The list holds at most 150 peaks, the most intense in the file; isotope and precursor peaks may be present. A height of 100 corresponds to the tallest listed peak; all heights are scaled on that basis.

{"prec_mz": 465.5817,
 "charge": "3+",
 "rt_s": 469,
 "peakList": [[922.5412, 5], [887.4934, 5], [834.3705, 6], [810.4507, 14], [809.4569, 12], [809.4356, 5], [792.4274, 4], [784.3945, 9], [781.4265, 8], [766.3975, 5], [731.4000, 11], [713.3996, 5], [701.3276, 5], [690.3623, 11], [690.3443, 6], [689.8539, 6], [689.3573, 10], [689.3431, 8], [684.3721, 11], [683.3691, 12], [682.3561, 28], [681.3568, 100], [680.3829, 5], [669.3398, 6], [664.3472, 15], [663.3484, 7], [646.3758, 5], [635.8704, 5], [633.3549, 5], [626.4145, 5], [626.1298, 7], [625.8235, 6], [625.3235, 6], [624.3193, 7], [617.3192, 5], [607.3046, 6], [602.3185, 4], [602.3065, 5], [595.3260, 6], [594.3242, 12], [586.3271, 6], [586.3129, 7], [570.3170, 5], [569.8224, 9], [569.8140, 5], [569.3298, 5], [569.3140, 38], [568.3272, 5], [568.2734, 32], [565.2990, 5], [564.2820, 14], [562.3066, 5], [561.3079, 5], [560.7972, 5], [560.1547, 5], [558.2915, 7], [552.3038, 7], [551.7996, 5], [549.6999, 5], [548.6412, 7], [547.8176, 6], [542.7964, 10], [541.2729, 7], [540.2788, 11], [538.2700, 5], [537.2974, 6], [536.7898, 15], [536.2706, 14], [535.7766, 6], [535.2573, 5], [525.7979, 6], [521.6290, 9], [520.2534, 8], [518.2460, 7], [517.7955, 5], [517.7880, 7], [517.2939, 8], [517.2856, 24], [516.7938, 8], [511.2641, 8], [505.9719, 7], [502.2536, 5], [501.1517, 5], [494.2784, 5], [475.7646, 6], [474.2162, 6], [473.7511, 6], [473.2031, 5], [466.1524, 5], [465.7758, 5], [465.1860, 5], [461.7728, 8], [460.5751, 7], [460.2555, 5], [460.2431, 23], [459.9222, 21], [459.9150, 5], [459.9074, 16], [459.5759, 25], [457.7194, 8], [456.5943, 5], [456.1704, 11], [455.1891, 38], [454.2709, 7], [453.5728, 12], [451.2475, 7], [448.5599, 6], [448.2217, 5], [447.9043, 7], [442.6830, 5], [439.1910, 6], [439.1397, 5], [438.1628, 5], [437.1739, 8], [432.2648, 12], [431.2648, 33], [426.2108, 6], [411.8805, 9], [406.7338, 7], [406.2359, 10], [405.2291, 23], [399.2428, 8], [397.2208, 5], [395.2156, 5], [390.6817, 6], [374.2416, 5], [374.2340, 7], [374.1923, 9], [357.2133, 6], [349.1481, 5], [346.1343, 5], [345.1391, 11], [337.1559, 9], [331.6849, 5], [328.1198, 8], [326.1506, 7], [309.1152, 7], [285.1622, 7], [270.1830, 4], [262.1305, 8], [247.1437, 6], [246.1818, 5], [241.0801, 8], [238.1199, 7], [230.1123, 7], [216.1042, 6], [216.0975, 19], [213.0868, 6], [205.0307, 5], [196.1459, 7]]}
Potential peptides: {"QESQIKSYGQVK": "99%"}
PTMs: none | Chemical formula: C60H99N17O21 | Monoisotopic mass: 1393.7201 Da | Precursor error: +2.2 ppm | Intensity explained: 45% | Neutral mass: 1393.723 Da
Ions assigned:
int. SQ: 216.0975
a2: 230.1123
b2-NH3: 241.0801
y2: 246.1818
b3-NH3: 328.1198
b3: 345.1391
int. YGQ: 349.1481
y3-NH3: 357.2133
y3: 374.2416
y7++: 405.2291
y4: 431.2648
y4 M+1: 432.2648
int. YGQV: 448.2217
b4-H2O: 455.1891
b4-NH3: 456.1704
prec-H2O+++: 459.5759
prec-H2O+++ M+1: 459.9074
prec-H2O+++ M+1: 459.9150
prec-H2O+++ M+2: 460.2431
prec-H2O+++ M+3: 460.5751
y8++: 461.7728
b4: 473.2031
b9-H2O++: 502.2536
y9-H2O++: 516.7938
y9-NH3++: 517.2856
y9-H2O++ M+1: 517.2939
y9-NH3++ M+1: 517.7880
y9-H2O++ M+2: 517.7955
y9++: 525.7979
y10-NH3++: 560.7972
b5-H2O: 568.2734
y10++: 569.3140
y10++ M+1: 569.8140
y10++ M+2: 570.3170
y5: 594.3242
y5 M+1: 595.3260
y6-H2O: 663.3484
y6: 681.3568
y6 M+1: 682.3561
b7-NH3: 784.3945
y7-NH3: 792.4274
y7: 809.4569
y8: 922.5412

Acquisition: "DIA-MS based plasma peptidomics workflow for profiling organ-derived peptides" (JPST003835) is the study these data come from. The sample under study is from Mus musculus. Sample preparation did not include digestion with a protease. Spectrometer: timsTOF HT.